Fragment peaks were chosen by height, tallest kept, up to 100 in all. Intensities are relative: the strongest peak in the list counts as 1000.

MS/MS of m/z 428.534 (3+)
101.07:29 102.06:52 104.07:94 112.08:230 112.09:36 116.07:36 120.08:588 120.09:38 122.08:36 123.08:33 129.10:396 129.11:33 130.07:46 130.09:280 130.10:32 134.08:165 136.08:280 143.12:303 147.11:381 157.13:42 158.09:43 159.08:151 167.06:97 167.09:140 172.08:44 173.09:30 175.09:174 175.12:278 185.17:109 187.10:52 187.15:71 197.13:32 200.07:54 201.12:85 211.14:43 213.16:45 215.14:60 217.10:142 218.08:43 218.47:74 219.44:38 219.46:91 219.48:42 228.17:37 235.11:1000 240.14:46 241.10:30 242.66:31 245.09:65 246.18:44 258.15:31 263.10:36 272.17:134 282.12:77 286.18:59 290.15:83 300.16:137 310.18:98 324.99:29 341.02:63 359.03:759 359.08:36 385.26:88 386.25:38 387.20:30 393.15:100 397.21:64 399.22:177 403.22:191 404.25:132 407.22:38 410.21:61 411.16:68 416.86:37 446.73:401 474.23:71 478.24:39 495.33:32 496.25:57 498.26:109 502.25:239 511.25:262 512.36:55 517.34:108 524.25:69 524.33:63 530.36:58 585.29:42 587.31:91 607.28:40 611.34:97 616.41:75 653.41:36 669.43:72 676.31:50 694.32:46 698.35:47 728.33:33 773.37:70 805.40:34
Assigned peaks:
- y1 +K, 147.11
- y2 +Y, 310.18
- y3 +S, 397.21
- y4 +T, 498.26
- y5 +I, 611.34
- y6(2+) +H(cam), 403.22
- y7(2+) +S, 446.73
- y8(2+) +E, 511.25
- b2 +DF, 263.10
- y1-H2O, 129.10
- y1-NH3, 130.09
- y8-H2O(2+), 502.25
- b2-H2O, 245.09
- a2, 235.11
- ESH(cam)-H2O internal, 393.15
- ESH(cam) internal, 411.16
- SH(cam)IT internal, 496.25
- ESH(cam)I internal, 524.25
- imm. E, 102.06
- imm. F, 120.08
- imm. Y, 136.08
Best hit: DFESH(cam)ITSYK
Assignment confidence: 90%
Molecular formula: C57H82N14O20 | Calculated mass: 1282.5830 Da | Share of listed intensity explained: 43% | Bonds covered: 8 of 9

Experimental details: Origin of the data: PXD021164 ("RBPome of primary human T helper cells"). Taxonomy: Homo sapiens. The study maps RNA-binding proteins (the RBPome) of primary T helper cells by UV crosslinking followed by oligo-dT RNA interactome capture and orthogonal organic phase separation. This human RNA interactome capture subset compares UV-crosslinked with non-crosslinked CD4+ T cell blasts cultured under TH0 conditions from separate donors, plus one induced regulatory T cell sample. Recorded for this sample: material: CD4+ T helper cells (TH0 culture); treatment: UV crosslinking; extract: oligo-dT RNA interactome capture eluate, RNase treated. Digestion enzyme: trypsin. Measured on Q Exactive HF (HCD).